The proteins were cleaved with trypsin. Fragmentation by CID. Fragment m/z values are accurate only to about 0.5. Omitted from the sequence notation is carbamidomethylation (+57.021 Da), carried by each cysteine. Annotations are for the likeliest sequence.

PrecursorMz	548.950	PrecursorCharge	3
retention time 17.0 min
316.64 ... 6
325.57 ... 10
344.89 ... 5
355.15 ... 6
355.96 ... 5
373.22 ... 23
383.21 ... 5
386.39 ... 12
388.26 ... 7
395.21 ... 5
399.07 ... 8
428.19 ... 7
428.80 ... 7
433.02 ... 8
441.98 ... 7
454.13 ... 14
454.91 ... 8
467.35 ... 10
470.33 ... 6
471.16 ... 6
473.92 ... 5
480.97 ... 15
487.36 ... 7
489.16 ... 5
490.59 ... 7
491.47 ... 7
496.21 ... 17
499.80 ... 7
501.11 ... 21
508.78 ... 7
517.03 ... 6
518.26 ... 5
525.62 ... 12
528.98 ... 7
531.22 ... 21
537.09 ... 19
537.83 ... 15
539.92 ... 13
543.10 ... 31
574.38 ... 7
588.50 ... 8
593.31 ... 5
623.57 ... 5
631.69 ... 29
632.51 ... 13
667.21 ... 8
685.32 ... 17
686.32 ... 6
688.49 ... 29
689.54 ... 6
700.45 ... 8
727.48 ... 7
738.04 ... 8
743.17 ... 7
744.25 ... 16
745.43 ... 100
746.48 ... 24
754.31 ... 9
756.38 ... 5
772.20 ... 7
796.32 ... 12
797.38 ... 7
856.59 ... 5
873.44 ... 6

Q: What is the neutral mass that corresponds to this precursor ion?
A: Subtract 1.00728 from the m/z and multiply the result by 3: 1643.828 Da.

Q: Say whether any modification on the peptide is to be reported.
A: Yep: a heavy SILAC label on K16 and a heavy SILAC label on K17.

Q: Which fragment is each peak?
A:
y8	745.43
p-H2O^3	543.10
y6 or y13^2	631.69
y7	688.49
y8 13C	746.48
y8^2	373.22
b7	685.32
y15^2	744.25
y10^2	480.97
y16^3	525.62
b8-H2O	754.31
y14^2	700.45
y12^2	588.50
y4	487.36
y5	574.38
y3	388.26
y7 13C	689.54
y9	873.44
b7 13C	686.32
b4	383.21

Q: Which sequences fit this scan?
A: ASSHSSQSQGGGSVTK[+6.0201]K[+6.0201]
Assignment confidence: 99%
Next best: none

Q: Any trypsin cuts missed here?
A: There are none.

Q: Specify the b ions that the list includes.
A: b4 and b7.